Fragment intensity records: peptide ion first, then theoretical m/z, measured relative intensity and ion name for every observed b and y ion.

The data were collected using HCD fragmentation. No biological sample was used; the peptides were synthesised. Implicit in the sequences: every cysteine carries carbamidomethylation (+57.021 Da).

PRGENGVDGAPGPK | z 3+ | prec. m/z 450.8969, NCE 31
147.113, 4 <y1>
199.624, 4 <y4²⁺>
220.616, 1 <b4²⁺>
244.166, 10 <y2>
254.161, 3 <b2>
277.638, 2 <b5²⁺>
301.187, 5 <y3>
306.148, 7 <b6²⁺>
321.166, 3 <y7²⁺>
398.240, 57 <y4>
413.196, 4 <b8²⁺>
440.225, 4 <b4>
469.277, 4 <y5>
526.298, 27 <y6>
549.265, 1 <y12²⁺>
554.263, 7 <b12²⁺>
554.268, 7 <b5>
611.290, 98 <b6>
641.325, 100 <y7>
710.358, 5 <b7>
740.394, 3 <y8>
882.406, 1 <b9>

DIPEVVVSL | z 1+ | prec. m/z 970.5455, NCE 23
326.171, 27 <b3>
417.271, 4 <y4>
455.214, 13 <b4>
516.339, 5 <y5>
554.282, 63 <b5>
653.350, 100 <b6>
742.435, 79 <y7>
752.419, 94 <b7>
839.451, 48 <b8>

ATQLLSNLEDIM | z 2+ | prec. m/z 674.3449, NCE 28
150.058, 100 <y1>
173.092, 7 <b2>
263.142, 28 <y2>
301.151, 34 <b3>
414.235, 67 <b4>
507.212, 7 <y4>
527.319, 66 <b5>
614.351, 19 <b6>
620.296, 6 <y5>
728.394, 19 <b7>
821.371, 6 <y7>
841.478, 34 <b8>
970.520, 10 <b9>
1085.547, 70 <b10>
1198.631, 6 <b11>

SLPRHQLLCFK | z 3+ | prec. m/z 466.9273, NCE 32
147.113, 10 <y1>
201.123, 9 <b2>
284.152, 1 <y4²⁺>
294.181, 14 <y2>
296.172, 1 <b5²⁺>
340.694, 1 <y5²⁺>
360.201, 3 <b6²⁺>
404.723, 1 <y6²⁺>
416.743, 2 <b7²⁺>
454.212, 15 <y3>
454.277, 1 <b4>
473.252, 2 <y7²⁺>
551.303, 3 <y8²⁺>
553.300, 1 <b9²⁺>
567.296, 9 <y4>
599.829, 100 <y9²⁺>
656.371, 1 <y10²⁺>
680.380, 4 <y5>
719.395, 1 <b6>
808.439, 1 <y6>
832.479, 1 <b7>
945.497, 2 <y7>

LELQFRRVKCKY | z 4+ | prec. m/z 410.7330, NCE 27
182.081, 6 <y1>
243.134, 3 <b2>
310.176, 1 <y2>
386.218, 1 <y8³⁺>
427.239, 1 <y6²⁺>
428.905, 2 <y9³⁺>
444.252, 1 <b10³⁺>
466.599, 52 <y10³⁺>
470.207, 1 <y3>
486.950, 1 <b11³⁺>
505.290, 1 <y7²⁺>
509.614, 100 <y11³⁺>
578.824, 1 <y8²⁺>
642.853, 1 <y9²⁺>
665.874, 1 <b10²⁺>
697.370, 1 <y5>
699.395, 1 <y10²⁺>

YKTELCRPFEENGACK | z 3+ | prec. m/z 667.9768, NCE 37
147.113, 49 <y1>
292.166, 37 <b2>
307.143, 100 <y2>
378.181, 13 <y3>
393.213, 7 <b3>
435.202, 16 <y4>
549.245, 20 <y5>
678.288, 8 <y6>
684.295, 10 <y11²⁺>
740.837, 17 <y12²⁺>
805.359, 21 <y13²⁺>
807.330, 7 <y7>
848.393, 4 <b14²⁺>
855.882, 56 <y14²⁺>
919.930, 6 <y15²⁺>
1051.451, 18 <y9>
1207.552, 4 <y10>
1367.583, 3 <y11>

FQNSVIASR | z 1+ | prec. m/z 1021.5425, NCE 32
175.119, 100 <y1>
262.151, 27 <y2>
276.134, 71 <b2>
333.188, 27 <y3>
390.177, 47 <b3>
446.272, 30 <y4>
477.209, 46 <b4>
576.278, 54 <b5>
632.373, 32 <y6>

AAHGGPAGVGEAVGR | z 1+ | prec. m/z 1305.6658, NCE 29
402.246, 100 <y4>
588.310, 20 <y6>
619.295, 22 <b8>
718.363, 62 <b9>
744.400, 37 <y8>
904.427, 25 <b11>
912.490, 24 <y10>
969.511, 26 <y11>
1026.533, 28 <y12>
1074.533, 47 <b13>
1131.554, 56 <b14>
1163.592, 49 <y13>

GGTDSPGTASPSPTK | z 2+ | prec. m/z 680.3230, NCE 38
115.050, 8 <b2>
147.113, 25 <y1>
216.098, 16 <b3>
248.160, 10 <y2>
331.125, 9 <b4>
345.213, 55 <y3>
418.157, 11 <b5>
432.245, 13 <y4>
471.748, 11 <y10²⁺>
529.298, 61 <y5>
616.330, 32 <y6>
687.367, 18 <y7>
788.415, 15 <y8>
845.436, 40 <y9>
942.489, 100 <y10>
1029.521, 14 <y11>
1144.548, 6 <y12>

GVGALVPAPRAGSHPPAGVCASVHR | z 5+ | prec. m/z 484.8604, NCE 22
157.097, 10 <b2>
175.119, 1 <y1>
214.119, 4 <b3>
249.643, 1 <y4²⁺>
285.156, 3 <b4>
285.161, 3 <y5²⁺>
312.178, 1 <y2>
365.177, 1 <y6²⁺>
384.198, 3 <y11³⁺>
398.240, 2 <b5>
411.246, 1 <y3>
443.222, 1 <y8²⁺>
497.308, 1 <b6>
498.278, 2 <y4>
527.267, 1 <y10²⁺>
569.315, 2 <y5>
575.793, 7 <y11²⁺>
585.966, 1 <y17³⁺>
609.645, 1 <y18³⁺>
635.854, 1 <b14²⁺>
641.995, 100 <y19³⁺>
675.018, 12 <y20³⁺>
712.713, 8 <y21³⁺>
768.426, 1 <b17²⁺>

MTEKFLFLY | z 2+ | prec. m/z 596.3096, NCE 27
182.081, 86 <y1>
233.095, 15 <b2>
295.165, 57 <y2>
362.138, 2 <b3>
375.696, 2 <b6²⁺>
442.234, 4 <y3>
449.231, 11 <b7²⁺>
490.233, 5 <b4>
505.773, 4 <b8²⁺>
530.789, 1 <y8²⁺>
555.318, 1 <y4>
637.301, 8 <b5>
702.386, 1 <y5>
750.385, 30 <b6>
830.481, 6 <y6>
897.454, 100 <b7>
959.524, 18 <y7>
1010.538, 40 <b8>
1060.571, 19 <y8>

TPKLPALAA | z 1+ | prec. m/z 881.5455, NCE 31
161.092, 3 <y2>
199.108, 9 <b2>
274.176, 5 <y3>
327.203, 38 <b3>
440.287, 100 <b4>
442.266, 44 <y5>
555.350, 10 <y6>
608.377, 16 <b6>
683.445, 6 <y7>
721.461, 23 <b7>
780.498, 5 <y8>
792.498, 11 <b8>

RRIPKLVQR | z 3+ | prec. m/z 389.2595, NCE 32
157.108, 32 <b2²⁺>
175.119, 100 <y1>
303.178, 29 <y2>
313.210, 7 <b2>
326.224, 14 <b5²⁺>
370.742, 10 <y6²⁺>
382.766, 12 <b6²⁺>
402.246, 48 <y3>
432.301, 12 <b7²⁺>
496.330, 20 <b8²⁺>
505.335, 24 <y8²⁺>
515.330, 70 <y4>
523.346, 16 <b4>
643.425, 17 <y5>
740.478, 27 <y6>